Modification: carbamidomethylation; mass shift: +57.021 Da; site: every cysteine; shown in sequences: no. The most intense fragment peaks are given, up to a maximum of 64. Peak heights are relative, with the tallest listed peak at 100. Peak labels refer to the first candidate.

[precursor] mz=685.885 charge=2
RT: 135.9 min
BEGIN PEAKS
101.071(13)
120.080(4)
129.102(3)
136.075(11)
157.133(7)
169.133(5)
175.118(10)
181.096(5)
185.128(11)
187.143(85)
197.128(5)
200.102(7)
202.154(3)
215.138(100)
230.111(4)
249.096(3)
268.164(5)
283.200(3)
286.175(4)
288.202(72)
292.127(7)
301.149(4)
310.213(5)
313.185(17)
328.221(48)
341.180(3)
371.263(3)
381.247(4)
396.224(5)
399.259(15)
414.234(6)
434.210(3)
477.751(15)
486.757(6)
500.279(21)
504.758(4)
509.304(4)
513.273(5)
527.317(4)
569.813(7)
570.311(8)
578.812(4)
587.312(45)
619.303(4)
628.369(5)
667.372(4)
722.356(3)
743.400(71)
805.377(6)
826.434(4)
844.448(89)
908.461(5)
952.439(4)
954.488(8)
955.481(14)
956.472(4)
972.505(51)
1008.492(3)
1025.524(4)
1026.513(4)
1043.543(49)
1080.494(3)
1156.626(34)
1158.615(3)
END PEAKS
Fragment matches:
m/z 101.071: imm Q
m/z 157.133: internal LA-CO
m/z 175.118: y1
m/z 185.128: internal LA
m/z 187.143: a2
m/z 197.128: b2-H2O
m/z 200.102: internal AQ
m/z 215.138: b2
m/z 230.111: internal QT
m/z 288.202: y2
m/z 301.149: internal AQT
m/z 310.213: b3-H2O
m/z 313.185: internal LAQ
m/z 328.221: b3
m/z 341.180: internal GVSP
m/z 371.263: a4
m/z 381.247: b4-H2O
m/z 399.259: b4
m/z 414.234: internal LAQT
m/z 477.751: y9-H2O²⁺
m/z 486.757: y9²⁺
m/z 500.279: y4
m/z 509.304: b5-H2O
m/z 513.273: y10-H2O²⁺
m/z 527.317: b5
m/z 569.813: y11-H2O²⁺
m/z 570.311: y11-H2O²⁺ M+1
m/z 578.812: y11²⁺
m/z 587.312: y5
m/z 628.369: b6
m/z 667.372: b7-H2O
m/z 743.400: y7
m/z 826.434: y8-H2O
m/z 844.448: y8
m/z 954.488: y9-H2O
m/z 955.481: y9-NH3
m/z 972.505: y9
m/z 1025.524: y10-H2O
m/z 1026.513: y10-NH3
m/z 1043.543: y10
m/z 1156.626: y11
Best match: TILAQTGVSPDIR (secure)
Modified residues: none | Molecular formula: C59H103N17O20 | Share of listed intensity explained: 90% | Cleavages seen: 9 of 12 | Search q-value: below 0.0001 | Precursor neutral mass: 1369.755 Da

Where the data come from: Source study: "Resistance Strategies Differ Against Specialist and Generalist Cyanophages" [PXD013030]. Conditions of this sample: organism: Synechococcus; treatment: cyanophage infection. Proteins were proteolysed with trypsin. Peptides were fragmented with HCD and the spectra were recorded on Q Exactive.